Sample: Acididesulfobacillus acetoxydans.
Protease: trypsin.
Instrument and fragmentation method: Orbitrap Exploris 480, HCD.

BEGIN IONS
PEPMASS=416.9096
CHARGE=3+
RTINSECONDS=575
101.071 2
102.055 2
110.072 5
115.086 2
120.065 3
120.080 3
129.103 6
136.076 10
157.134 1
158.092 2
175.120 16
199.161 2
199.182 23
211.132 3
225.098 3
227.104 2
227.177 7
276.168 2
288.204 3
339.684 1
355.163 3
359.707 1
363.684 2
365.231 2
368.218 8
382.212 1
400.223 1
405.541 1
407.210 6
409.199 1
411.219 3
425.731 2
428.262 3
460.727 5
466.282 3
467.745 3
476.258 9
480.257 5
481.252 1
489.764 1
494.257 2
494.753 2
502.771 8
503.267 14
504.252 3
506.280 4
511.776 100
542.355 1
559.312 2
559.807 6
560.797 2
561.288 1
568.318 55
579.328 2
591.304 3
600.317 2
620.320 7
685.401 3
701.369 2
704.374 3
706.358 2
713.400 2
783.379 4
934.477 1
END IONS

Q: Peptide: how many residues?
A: 10 residues in total.

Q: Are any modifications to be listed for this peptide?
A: The answer is no.

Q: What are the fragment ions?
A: y1 at 175.120 | y4 at 579.328 | y5^2+ at 368.218 | y6^2+ at 425.731 | y7^2+ at 476.258 | y8^2+ at 511.776 | y9^2+ at 568.318 | b2 at 227.177 | b7^2+ at 400.223 | y1-17 at 158.092 | y5-17^2+ at 359.707 | y7-17 at 934.477 | y7-17^2+ at 467.745 | y8-18^2+ at 502.771 | y8-17^2+ at 503.267 | y9-18^2+ at 559.312 | y9-17^2+ at 559.807 | a2 at 199.182 | E immonium at 102.055 | F immonium at 120.080

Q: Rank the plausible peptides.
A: LLATDREKFR, confident, 99%
Likely also present: KLSHYNVMTR (3+), giving y2 at 276.168 | y3 at 407.210 | b4 at 466.282 | y4 at 506.280 | y5 at 620.320